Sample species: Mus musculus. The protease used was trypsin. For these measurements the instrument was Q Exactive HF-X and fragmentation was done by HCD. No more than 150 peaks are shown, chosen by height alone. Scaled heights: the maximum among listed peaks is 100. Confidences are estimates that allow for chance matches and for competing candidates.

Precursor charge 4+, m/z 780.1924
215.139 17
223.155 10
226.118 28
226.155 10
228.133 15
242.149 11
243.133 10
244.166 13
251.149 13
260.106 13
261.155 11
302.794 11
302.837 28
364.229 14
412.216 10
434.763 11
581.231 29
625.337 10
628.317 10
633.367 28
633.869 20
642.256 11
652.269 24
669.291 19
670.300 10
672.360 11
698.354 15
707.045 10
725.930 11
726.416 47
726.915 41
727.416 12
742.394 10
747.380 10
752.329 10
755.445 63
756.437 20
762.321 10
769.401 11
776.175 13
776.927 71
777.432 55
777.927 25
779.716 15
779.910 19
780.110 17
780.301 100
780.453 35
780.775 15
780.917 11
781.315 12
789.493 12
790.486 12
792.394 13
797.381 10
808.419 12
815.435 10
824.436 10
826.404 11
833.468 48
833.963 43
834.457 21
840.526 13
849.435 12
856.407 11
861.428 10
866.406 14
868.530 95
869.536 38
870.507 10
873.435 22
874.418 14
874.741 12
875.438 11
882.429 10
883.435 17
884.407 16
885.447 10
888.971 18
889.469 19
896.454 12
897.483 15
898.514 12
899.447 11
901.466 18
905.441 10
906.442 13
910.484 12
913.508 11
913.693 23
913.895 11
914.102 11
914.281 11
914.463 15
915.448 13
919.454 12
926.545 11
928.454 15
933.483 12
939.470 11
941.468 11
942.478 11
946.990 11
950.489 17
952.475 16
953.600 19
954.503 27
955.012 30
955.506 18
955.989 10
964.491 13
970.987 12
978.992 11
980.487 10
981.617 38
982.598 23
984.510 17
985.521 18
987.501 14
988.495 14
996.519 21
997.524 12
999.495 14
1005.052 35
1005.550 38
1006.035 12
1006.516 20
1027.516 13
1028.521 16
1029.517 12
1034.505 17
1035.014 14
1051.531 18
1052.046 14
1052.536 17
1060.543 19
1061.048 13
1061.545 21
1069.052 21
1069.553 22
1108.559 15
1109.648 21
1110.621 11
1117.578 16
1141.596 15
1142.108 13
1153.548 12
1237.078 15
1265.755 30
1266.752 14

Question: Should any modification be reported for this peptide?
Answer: None.

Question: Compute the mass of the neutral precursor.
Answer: 3116.740 Da, calculated as (m/z − 1.00728) × 4.

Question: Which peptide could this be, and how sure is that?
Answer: DVRIGTILIQTNQLTGEPELHYLRLPK, 99%

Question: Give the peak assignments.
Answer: 226.155 y2-H2O; 244.166 y2; 434.763 b8²⁺; 625.337 b6-NH3; 633.367 y10²⁺; 633.869 y10²⁺ iso1; 726.416 y12²⁺; 726.915 y12²⁺ iso1; 727.416 y12²⁺ iso2; 755.445 b7; 776.927 y13²⁺; 777.432 y13²⁺ iso1; 777.927 y13²⁺ iso2; 789.493 y6; 833.468 y14²⁺; 833.963 y14²⁺ iso1; 834.457 y14²⁺ iso2; 840.526 a8; 868.530 b8; 869.536 b8 iso1; 888.971 y15-NH3²⁺; 889.469 y15-NH3²⁺ iso1; 897.483 y15²⁺; 926.545 y7; 954.503 y16²⁺; 955.012 y16²⁺ iso1; 955.506 y16²⁺ iso2; 981.617 b9; 996.519 y17-NH3²⁺; 1005.052 y17²⁺; 1005.550 y17²⁺ iso1; 1060.543 y18-NH3²⁺; 1061.048 y18-NH3²⁺ iso1; 1061.545 y18-NH3²⁺ iso2; 1069.052 y18²⁺; 1069.553 y18²⁺ iso1; 1109.648 b10; 1265.755 y10; 1266.752 y10 iso1

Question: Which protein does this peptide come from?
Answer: Uridine-cytidine kinase-like 1 (Uckl1, Q91YL3), residues 416 to 442.

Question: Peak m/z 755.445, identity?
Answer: Ion: b7. m/z: 755.445. Corresponds to the first 7 residues (DVRIGTI), charge 1+.

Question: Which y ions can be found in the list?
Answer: y2, y6, y7, y10, y12, y13, y14, y15, y16, y17 and y18.

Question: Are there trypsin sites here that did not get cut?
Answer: 2: after R3 and R24.